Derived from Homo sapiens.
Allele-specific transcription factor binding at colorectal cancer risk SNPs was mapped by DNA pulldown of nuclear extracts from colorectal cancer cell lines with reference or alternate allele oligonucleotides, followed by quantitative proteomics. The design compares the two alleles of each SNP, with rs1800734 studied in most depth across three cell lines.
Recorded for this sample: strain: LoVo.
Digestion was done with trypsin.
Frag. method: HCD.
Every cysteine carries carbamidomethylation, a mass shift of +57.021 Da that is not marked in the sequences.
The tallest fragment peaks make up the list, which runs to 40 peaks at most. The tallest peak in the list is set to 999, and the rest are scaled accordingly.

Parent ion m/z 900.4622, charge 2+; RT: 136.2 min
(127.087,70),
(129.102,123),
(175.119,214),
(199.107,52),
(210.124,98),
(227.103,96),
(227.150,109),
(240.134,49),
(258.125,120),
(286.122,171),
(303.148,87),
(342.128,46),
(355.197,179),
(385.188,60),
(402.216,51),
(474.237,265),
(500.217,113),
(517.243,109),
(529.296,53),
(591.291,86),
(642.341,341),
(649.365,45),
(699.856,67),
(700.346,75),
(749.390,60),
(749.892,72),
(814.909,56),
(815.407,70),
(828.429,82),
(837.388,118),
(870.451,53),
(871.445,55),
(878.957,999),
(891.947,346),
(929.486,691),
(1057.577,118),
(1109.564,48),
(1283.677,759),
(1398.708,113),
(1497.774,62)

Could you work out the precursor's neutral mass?
It comes to 1798.910 Da, via (m/z − 1.00728) × 2.

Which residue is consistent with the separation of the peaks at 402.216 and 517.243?
The difference is 115.027, which corresponds to aspartate (D), residue mass 115.027.

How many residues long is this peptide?
15 residues in total.

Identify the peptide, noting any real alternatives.
#1 [+43.0058]-KMVDPEKPQLGMIDR: secure

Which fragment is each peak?
1283.677 y11; 929.486 y8; 891.947 prec-NH3²⁺; 642.341 y11²⁺; 175.119 y1; 355.197 int(PEK); 286.122 b2-NH3; 1057.577 y9; 1398.708 y12; 500.217 b4-NH3; 517.243 b4; 227.103 int(PE); 303.148 b2; 591.291 y5; 749.892 y13²⁺ 13C; 815.407 y7-NH3; 699.856 y12²⁺; 1497.774 y13; 749.390 y13²⁺; 385.188 b3-NH3; 814.909 y14²⁺; 529.296 y9²⁺; 199.107 int(PE-CO); 402.216 b3; 342.128 int(DPE)

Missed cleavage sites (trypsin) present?
Count: 1. Location: after K1.

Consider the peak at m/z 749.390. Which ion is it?
Assignment for m/z 749.390: y13²⁺, i.e. the last 13 residues (VDPEKPQLGMIDR), charge 2+.

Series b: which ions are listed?
b2, b3 and b4.